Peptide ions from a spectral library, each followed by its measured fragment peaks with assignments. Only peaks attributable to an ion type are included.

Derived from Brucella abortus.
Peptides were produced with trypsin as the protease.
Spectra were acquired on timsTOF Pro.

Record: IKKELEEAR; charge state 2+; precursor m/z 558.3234
[1115.6416,1.00] precursor
[1002.5569,0.34] y8
[874.4642,0.25] y7
[617.3259,0.16] y5
[746.3698,0.13] y6
[375.1944,0.05] y3
[481.3145,0.04] b4-H2O
[429.2244,0.03] y7-NH3++
[504.2372,0.02] y4
[437.7371,0.02] y7++
Certainty: 0.99